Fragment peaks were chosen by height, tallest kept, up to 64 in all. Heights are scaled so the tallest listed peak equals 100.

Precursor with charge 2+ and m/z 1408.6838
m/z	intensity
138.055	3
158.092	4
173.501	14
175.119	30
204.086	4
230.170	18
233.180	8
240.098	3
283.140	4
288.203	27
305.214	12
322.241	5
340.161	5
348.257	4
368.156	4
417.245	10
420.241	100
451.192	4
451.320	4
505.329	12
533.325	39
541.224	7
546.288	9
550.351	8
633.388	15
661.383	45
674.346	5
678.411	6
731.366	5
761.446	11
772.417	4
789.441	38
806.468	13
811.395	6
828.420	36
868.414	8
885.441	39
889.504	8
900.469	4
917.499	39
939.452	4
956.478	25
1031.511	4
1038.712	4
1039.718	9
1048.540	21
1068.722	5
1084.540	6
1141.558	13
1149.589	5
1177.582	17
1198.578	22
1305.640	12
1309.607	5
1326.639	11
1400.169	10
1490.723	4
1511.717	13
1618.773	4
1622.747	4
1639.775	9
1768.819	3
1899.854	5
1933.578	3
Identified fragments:
  175.119 y1
  288.203 y2
  417.245 y3
  546.288 y4
  674.346 y5
  731.366 y6
  828.420 y7
  885.441 y8
  956.478 y9
  1084.540 y10
  1141.558 y11
  1198.578 y12
  1326.639 y13
  1511.717 y15
  1639.775 y16
  1768.819 y17
  1899.854 y18
  420.241 b1
  533.325 b2
  661.383 b3
  789.441 b4
  917.499 b5
  1048.540 b6
  1177.582 b7
  1305.640 b8
  1490.723 b10
  1618.773 b11
  158.092 y1-NH3
  811.395 y7-NH3
  868.414 y8-NH3
  939.452 y9-NH3
  1309.607 y13-NH3
  1622.747 y16-NH3
  772.417 b4-NH3
  900.469 b5-NH3
  1031.511 b6-NH3
  505.329 a2
  633.388 a3
  761.446 a4
  889.504 a5
  1149.589 a7
  1400.169 precursor-NH3++
  283.140 PGQ internal
  340.161 GPGQ internal
  541.224 PGQEE internal
  305.214 cleaved tag
Proposed sequence: [+304.2071]-DLQQQMEQGQQGGQAGPGQEELR (99%)
Mods: a TMTpro tag on the N-terminus | Calculated monoisotopic mass: 2815.3480 Da | Share of listed intensity explained: 86% | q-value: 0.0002 | Observed mass: 2815.353 Da | Residues whose order the peaks leave open: G9-Q10

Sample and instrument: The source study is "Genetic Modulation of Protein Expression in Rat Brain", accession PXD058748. The sample material stems from Rattus norvegicus. Recorded for this sample: material: whole brain. The peptides result from digestion with trypsin. Instrument used: Orbitrap Fusion. Fragmentation used: HCD.